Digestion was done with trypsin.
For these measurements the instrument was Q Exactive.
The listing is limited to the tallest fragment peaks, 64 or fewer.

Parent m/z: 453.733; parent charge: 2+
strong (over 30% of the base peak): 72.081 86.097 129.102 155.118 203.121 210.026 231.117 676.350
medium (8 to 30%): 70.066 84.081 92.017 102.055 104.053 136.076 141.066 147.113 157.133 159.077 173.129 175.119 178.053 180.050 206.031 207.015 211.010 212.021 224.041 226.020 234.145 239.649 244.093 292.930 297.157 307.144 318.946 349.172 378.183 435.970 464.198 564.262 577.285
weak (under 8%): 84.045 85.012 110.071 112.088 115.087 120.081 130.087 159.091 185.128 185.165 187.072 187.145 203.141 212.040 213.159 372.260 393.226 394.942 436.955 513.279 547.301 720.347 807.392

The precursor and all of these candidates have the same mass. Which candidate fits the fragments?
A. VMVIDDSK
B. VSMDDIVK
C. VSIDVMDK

A, sequence VMVIDDSK. How many b and y ions match? 8 for A, 3 for B and 3 for C.

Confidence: high, 99%
Labelled peaks: 72.081 (imm. V) | 84.081 (imm. K-17) | 86.097 (imm. L/I) | 104.053 (imm. M) | 129.102 (y(1)-18) | 130.087 (y(1)-17) | 147.113 (y(1)) | 185.165 (internal VI-28) | 203.121 (a(2)) | 213.159 (internal VI) | 231.117 (b(2)) | 234.145 (y(2)) | 349.172 (y(3)) | 464.198 (y(4)) | 577.285 (y(5)) | 676.350 (y(6)) | 807.392 (y(7))